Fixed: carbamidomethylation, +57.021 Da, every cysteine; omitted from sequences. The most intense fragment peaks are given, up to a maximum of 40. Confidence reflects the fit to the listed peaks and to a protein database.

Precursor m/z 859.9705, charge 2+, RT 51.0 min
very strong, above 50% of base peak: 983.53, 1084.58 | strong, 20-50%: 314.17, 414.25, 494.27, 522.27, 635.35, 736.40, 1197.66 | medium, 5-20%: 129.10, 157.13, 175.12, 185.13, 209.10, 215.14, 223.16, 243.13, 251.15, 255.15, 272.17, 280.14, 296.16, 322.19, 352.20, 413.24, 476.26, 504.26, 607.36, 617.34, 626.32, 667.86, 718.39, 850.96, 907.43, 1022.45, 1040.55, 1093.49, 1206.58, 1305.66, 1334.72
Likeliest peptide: ELAAHLTPFLPDAAPR (90%)
PTMs: none
Precursor mass error: +6.6 ppm
Intensity explained: 85%
Cleavages seen: 10 of 15
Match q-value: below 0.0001
From protein: methionine--tRNA ligase (metG, Q0RS10)
Protein positions: 462-477
Order not shown by the fragments: E1-L2, P8-L10, P11-D12
Marked peaks: 983.53 = y9+; 1084.58 = y10+; 1197.66 = y11+; 414.25 = y4+; 522.27 = b5+; 635.35 = b6+; 314.17 = b3+; 494.27 = a5+; 736.40 = b7+; 626.32 = y6+; 251.15 = int(HL); 850.96 = precursor-H2O++; 504.26 = b5-H2O+; 718.39 = b7-H2O+; 607.36 = a6+; 1334.72 = y12+; 185.13 = int(LA); 667.86 = y12++; 175.12 = y1+; 272.17 = y2+; 617.34 = b6-H2O+; 209.10 = int(AH); 243.13 = b2+; 223.16 = int(HL-CO); 255.15 = y2-NH3+; 157.13 = int(LA-CO); 215.14 = a2+; 352.20 = int(HLT); 322.19 = int(AHL); 280.14 = int(AAH); 296.16 = b3-H2O+

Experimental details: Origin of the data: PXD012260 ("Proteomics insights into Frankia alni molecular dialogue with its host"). Taxonomy: Frankia alni ACN14a. Conditions of this sample: strain: ACN14a. The digesting enzyme was trypsin. Tandem mass spectra were obtained on Q Exactive.